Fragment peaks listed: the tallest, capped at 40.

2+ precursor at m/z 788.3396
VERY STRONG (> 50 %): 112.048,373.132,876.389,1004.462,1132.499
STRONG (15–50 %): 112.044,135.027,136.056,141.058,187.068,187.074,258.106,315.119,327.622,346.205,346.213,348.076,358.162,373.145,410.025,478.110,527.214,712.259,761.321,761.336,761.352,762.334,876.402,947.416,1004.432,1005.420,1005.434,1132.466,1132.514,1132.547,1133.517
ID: ADADAGAGADGADGDAGAK
P(correct): 0.90
Mods: none
Molecular formula: C60H94N20O30
Calculated mass: 1574.6445 Da
Precursor error: +12.8 ppm
Cleavages seen: 8 of 18
Protein: Uncharacterized protein (CHLRE_10g439900v5, A0A2K3DAF7)
Residues: 972-990
Species: Chlamydomonas reinhardtii
Stretches of unproven order: A1-D2, G6-A7, A9-D10, G11-D15, A16-K19
Interpreted peaks:
187.074: b2
258.106: b3
346.205: y4
373.132: b4
761.336: y9
947.416: y11
1004.432: y12
1005.434: y12 iso1
1132.499: y14

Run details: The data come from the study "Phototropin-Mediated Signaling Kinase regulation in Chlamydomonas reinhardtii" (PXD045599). The sample is from Chlamydomonas reinhardtii. Digestion: trypsin. Data acquired on TripleTOF 5600.